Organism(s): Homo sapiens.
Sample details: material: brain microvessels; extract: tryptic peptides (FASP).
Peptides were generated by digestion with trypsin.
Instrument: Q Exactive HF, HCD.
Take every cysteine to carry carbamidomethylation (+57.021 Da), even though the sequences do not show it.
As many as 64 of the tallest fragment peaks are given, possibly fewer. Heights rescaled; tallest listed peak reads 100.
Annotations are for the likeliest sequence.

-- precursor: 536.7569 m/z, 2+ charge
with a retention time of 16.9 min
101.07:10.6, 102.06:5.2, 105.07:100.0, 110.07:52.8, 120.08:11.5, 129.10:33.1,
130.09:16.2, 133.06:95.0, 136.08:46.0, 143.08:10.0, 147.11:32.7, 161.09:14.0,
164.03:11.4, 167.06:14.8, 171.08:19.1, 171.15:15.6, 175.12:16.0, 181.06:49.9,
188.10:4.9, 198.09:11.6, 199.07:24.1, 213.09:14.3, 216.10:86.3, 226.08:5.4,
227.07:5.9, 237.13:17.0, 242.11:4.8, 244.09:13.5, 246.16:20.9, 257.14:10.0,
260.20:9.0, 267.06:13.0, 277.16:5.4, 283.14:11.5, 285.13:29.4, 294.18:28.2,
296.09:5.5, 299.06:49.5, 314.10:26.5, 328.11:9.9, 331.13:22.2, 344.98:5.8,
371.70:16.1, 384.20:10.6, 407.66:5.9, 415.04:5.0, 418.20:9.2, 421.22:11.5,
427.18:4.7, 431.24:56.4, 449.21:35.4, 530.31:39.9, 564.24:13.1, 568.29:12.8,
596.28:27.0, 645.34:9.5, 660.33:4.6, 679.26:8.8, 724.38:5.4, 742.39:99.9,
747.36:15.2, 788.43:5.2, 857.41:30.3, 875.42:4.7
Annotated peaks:
147.11,y1 +K
294.18,y2 +F
431.24,y3 +H
530.31,y4 +V
645.34,y5 +D
742.39,y6 +P
371.70,y6^2
857.41,y7 +D
216.10,b2 +SQ
331.13,b3 +D
129.10,y1-H2O
130.09,y1-NH3
277.16,y2-NH3
724.38,y6-H2O
198.09,b2-H2O
199.07,b2-NH3
314.10,b3-NH3
188.10,a2
213.09,int(DP)
237.13,int(VH)
244.09,int(QD)
257.14,int(HF-CO)
285.13,int(HF)
328.11,int(DPD)
384.20,int(VHF)
427.18,int(DPDV)
449.21,int(PDVH)
596.28,int(PDVHF)
101.07,imm. Q
110.07,imm. H
120.08,imm. F
Call: SQDPDVHFK [99%]
Modifications: none
Molecular formula: C47H69N13O16
Theoretical neutral mass: 1071.4985 Da
Mass error: +0.7 ppm
Backbone bonds with an ion: 7 of 8
Protein: Clathrin heavy chain 1 (CLTC, Q00610)
Position in protein: 722-730
Taxon: Homo sapiens
Precursor neutral mass: 1071.499 Da
Order not fixed by the main ion series: S1-Q2